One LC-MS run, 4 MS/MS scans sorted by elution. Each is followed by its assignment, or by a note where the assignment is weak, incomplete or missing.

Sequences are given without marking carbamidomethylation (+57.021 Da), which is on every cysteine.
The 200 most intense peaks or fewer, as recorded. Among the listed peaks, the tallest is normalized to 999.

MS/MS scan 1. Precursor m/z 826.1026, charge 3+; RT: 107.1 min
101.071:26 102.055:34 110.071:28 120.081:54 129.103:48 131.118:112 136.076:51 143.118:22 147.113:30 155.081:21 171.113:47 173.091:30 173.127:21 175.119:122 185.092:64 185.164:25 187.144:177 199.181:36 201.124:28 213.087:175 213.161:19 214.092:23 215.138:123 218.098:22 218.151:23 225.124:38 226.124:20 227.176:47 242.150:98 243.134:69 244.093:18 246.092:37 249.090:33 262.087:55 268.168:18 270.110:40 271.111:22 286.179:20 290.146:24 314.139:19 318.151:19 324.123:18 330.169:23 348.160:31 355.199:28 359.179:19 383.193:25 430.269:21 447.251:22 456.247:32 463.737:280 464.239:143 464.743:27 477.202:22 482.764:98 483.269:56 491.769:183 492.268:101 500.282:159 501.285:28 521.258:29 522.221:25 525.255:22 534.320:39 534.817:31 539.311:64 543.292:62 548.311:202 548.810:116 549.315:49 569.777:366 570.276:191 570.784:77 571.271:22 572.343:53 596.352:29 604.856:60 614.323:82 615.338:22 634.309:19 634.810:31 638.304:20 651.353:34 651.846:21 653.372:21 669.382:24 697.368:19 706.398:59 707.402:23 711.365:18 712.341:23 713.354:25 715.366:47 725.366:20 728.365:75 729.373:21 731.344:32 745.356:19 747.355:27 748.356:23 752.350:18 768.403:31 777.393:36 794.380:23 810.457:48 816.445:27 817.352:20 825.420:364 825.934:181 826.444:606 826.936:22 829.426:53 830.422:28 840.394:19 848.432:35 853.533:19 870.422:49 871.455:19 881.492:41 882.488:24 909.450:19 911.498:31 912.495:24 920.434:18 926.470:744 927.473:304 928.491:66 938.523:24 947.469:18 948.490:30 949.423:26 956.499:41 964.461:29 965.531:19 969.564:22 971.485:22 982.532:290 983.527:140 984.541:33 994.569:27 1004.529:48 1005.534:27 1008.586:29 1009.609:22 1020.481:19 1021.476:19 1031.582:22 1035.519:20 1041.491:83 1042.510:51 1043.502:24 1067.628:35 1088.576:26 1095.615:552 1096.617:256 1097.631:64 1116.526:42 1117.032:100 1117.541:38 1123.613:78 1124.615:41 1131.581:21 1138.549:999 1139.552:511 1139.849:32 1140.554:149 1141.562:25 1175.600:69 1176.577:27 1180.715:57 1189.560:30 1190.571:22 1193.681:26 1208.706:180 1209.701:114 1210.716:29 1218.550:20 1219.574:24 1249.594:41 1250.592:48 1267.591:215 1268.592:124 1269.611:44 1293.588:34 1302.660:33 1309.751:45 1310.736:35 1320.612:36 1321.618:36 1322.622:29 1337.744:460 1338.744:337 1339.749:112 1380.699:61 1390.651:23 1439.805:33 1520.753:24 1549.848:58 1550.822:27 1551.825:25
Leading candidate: TLDGRPGLTALIEPDPTNNPLDR at M+1 (prob. 99%)
Theoretical neutral mass: 2474.2765 Da
Precursor neutral mass: 2475.286 Da (M+1 peak)
What each peak is: 175.119 -> y1; 290.146 -> y2; 500.282 -> y4; 614.323 -> y5; 728.365 -> y6; 829.426 -> y7; 926.470 -> y8; 463.737 -> y8++; 1041.491 -> y9; 521.258 -> y9++; 1138.549 -> y10; 569.777 -> y10++; 1267.591 -> y11; 634.309 -> y11++; 1380.699 -> y12; 215.138 -> b2; 330.169 -> b3; 543.292 -> b5; 697.368 -> b7; 810.457 -> b8; 911.498 -> b9; 456.247 -> b9++; 982.532 -> b10; 491.769 -> b10++; 1095.615 -> b11; 548.311 -> b11++; 1208.706 -> b12; 604.856 -> b12++; 1337.744 -> b13; 669.382 -> b13++; 1549.848 -> b15; 909.450 -> y8-NH3; 1249.594 -> y11-H2O; 447.251 -> b9-H2O++; 482.764 -> b10-H2O++; 539.311 -> b11-H2O++; 596.352 -> b12-NH3++; 187.144 -> a2; 1067.628 -> a11; 1309.751 -> a13; 143.118 -> int. GL-CO; 155.081 -> int. PG; 171.113 -> int. GL; 173.091 -> int. TA; 185.092 -> int. PD-CO; 199.181 -> int. LI-CO; 213.087 -> int. PD; 225.124 -> int. IE-H2O; 227.176 -> int. LI; 243.134 -> int. IE; 268.168 -> int. PGL; 286.179 -> int. LTA; 102.055 -> E immonium; 214.092 -> int. PD isotope; 464.239 -> y8++ isotope; 464.743 -> y8++ 2nd isotope; 483.269 -> b10-H2O++ isotope; 492.268 -> b10++ isotope; 501.285 -> y4 isotope; 548.810 -> b11++ isotope; 549.315 -> b11++ 2nd isotope; 570.276 -> y10++ isotope; 570.784 -> y10++ 2nd isotope; 634.810 -> y11++ isotope; 729.373 -> y6 isotope; 830.422 -> y7 isotope; 912.495 -> b9 isotope; 927.473 -> y8 isotope; 983.527 -> b10 isotope; 1096.617 -> b11 isotope; 1139.552 -> y10 isotope; 1140.554 -> y10 2nd isotope; 1141.562 -> y10 3rd isotope; 1209.701 -> b12 isotope; 1250.592 -> y11-H2O isotope; 1268.592 -> y11 isotope; 1338.744 -> b13 isotope; 1339.749 -> b13 2nd isotope

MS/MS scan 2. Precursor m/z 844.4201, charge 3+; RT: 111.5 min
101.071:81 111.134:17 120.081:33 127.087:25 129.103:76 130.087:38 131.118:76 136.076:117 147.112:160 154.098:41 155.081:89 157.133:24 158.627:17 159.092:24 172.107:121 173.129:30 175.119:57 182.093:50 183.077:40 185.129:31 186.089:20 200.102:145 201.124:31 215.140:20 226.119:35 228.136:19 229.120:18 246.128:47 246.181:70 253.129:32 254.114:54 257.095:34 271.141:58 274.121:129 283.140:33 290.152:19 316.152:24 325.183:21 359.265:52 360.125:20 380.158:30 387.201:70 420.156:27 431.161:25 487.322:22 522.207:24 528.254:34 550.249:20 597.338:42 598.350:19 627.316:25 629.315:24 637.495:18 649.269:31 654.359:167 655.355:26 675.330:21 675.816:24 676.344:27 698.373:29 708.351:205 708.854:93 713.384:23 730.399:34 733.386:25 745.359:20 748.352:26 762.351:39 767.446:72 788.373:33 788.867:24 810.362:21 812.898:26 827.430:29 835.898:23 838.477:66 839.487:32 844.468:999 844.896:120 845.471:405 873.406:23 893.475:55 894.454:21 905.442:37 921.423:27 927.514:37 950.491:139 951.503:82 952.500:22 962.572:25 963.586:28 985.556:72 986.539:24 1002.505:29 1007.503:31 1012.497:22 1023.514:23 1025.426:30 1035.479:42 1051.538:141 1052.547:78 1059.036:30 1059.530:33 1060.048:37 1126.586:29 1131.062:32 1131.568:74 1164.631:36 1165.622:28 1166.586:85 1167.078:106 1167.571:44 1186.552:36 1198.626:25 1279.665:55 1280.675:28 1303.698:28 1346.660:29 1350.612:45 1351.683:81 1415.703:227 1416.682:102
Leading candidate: QAAGSGGPQLYSIDLTGYNEQLVK and a sodium ion in place of a proton (+21.982 Da), position not fixed by the fragments (prob. 45%); or QAAGSGGPQLYSIDLTGYNEQIVK with a sodium ion in place of a proton (+21.982 Da); the site is not settled (prob. 45%)
The sequence fits with Ile and with Leu.
Precursor neutral mass: 2530.238 Da
What each peak is (top candidate): 147.112 -> y1; 246.181 -> y2; 359.265 -> y3; 487.322 -> y4; 730.399 -> y6; 893.475 -> y7; 950.491 -> y8; 1051.538 -> y9; 1164.631 -> y10; 1059.036 -> y19++; 1131.062 -> y21++; 1166.586 -> y22++; 200.102 -> b2; 271.141 -> b3; 129.103 -> y1-H2O; 130.087 -> y1-NH3; 598.350 -> y5-H2O; 713.384 -> y6-NH3; 182.093 -> b2-H2O; 183.077 -> b2-NH3; 253.129 -> b3-H2O; 254.114 -> b3-NH3; 1012.497 -> b11-H2O; 1350.612 -> b14-NH3; 101.071 -> a1; 172.107 -> a2; 283.140 -> int. GPQ; 136.076 -> Y immonium; 1052.547 -> y9 isotope; 1059.530 -> y19++ isotope; 1131.568 -> y21++ isotope; 1167.078 -> y22++ isotope; 1167.571 -> y22++ 2nd isotope

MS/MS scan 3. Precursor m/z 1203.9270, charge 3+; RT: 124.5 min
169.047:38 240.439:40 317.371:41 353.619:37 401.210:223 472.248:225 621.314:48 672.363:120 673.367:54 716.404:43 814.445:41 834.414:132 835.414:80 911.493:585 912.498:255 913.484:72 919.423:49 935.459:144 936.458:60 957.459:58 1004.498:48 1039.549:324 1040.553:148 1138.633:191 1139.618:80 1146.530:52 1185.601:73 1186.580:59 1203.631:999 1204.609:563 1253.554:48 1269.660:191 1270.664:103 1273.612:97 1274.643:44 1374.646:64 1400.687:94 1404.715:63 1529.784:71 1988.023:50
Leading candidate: LWSAYNVTPEGGVSSELFAAQMMVQPAATVAPER at M+2 (prob. 90%)
Theoretical neutral mass: 3606.7487 Da
From protein: Uncharacterized protein (pRL80005, Q1M9K1)
Precursor neutral mass: 3608.759 Da (M+2 peak)
What each peak is: 401.210 -> y3; 472.248 -> y4; 672.363 -> y6; 814.445 -> y8; 911.493 -> y9; 1039.549 -> y10; 1138.633 -> y11; 1269.660 -> y12; 1400.687 -> y13; 621.314 -> b5; 834.414 -> b7; 935.459 -> b8; 1374.646 -> b13; 1186.580 -> y23-H2O++; 673.367 -> y6 isotope; 835.414 -> b7 isotope; 912.498 -> y9 isotope; 936.458 -> b8 isotope; 1040.553 -> y10 isotope; 1270.664 -> y12 isotope

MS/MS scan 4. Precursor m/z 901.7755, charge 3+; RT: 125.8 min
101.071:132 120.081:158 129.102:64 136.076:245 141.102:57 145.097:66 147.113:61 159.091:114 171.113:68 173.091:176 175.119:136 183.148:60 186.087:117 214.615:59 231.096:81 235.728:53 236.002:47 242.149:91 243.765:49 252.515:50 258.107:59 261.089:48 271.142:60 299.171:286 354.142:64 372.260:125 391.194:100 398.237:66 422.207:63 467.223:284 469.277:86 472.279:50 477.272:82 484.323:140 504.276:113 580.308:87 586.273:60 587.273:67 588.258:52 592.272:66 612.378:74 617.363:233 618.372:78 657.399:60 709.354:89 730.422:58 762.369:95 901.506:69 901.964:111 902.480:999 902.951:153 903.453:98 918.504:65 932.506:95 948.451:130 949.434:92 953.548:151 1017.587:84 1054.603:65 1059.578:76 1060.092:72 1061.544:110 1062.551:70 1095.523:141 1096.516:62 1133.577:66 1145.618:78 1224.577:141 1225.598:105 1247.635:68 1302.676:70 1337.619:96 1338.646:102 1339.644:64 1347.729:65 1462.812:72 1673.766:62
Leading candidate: NALVAFMPWNGYNYEDSILLSER at M+1 (prob. 55%); or NALVAFMPWN[+0.9840]GYNYEDSILLSER (prob. 45%)
The 1 Da shift has two readings: isotope or deamidation.
Precursor neutral mass: 2702.305 Da (M+1 peak)
What each peak is (top candidate): 175.119 -> y1; 391.194 -> y3; 504.276 -> y4; 617.363 -> y5; 932.506 -> y8; 1061.544 -> y9; 1338.646 -> y11; 186.087 -> b2; 299.171 -> b3; 398.237 -> b4; 469.277 -> b5; 120.081 -> F immonium; 136.076 -> Y immonium; 159.091 -> W immonium; 618.372 -> y5 isotope; 1062.551 -> y9 isotope; 1339.644 -> y11 isotope

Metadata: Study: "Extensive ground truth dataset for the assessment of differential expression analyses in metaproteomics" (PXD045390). Protease used: trypsin. Fragment spectra were generated by HCD and measured on Orbitrap Exploris 480.